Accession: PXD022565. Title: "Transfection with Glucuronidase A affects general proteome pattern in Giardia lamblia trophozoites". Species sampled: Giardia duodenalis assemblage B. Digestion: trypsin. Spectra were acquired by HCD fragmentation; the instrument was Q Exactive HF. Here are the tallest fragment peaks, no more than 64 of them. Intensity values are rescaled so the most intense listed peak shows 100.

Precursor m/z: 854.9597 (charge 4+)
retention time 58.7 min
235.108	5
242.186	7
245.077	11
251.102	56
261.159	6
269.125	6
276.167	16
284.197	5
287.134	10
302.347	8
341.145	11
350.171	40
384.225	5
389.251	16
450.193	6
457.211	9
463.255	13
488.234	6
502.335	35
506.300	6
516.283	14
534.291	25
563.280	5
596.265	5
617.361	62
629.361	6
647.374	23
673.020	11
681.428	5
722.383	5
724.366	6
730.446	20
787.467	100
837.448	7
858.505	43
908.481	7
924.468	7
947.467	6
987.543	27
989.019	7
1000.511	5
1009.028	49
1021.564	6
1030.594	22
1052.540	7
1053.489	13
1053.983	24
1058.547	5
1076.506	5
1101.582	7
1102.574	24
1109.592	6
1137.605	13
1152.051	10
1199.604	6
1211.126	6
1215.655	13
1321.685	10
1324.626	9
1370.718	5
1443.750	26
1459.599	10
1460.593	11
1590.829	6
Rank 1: SYVLALKPSAPQDLSQKFPMLDEAGIDLLTR 0.99
Formula: C154H250N38O47S | Calculated monoisotopic mass: 3415.8061 Da | Precursor error: +1.0 ppm | Explained intensity: 69% | Backbone bonds with an ion: 19 of 30 | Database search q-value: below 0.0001 | Precursor neutral mass: 3415.810 Da | Order not fixed by the main ion series: S1-Y2, P8-A10, P11-K17, P19-M20, T30-R31
Fragment ions:
* 276.167 = y2
* 389.251 = y3
* 502.335 = y4
* 617.361 = y5
* 730.446 = y6
* 787.467 = y7
* 858.505 = y8
* 987.543 = y9
* 1102.574 = y10
* 1215.655 = y11
* 1443.750 = y13
* 722.383 = y13(2+)
* 1590.829 = y14
* 1321.685 = y24(2+)
* 251.102 = b2
* 350.171 = b3
* 463.255 = b4
* 534.291 = b5
* 647.374 = b6
* 1030.594 = b10
* 1101.582 = b20(2+)
* 516.283 = b5-H2O
* 629.361 = b6-H2O
* 506.300 = a5
* 242.186 = internal-LK
* 245.077 = internal-DE
* 284.197 = internal-VLA
* 341.145 = internal-PQD
* 384.225 = internal-KPSA
* 457.211 = internal-PMLD
* 596.265 = internal-PSAPQD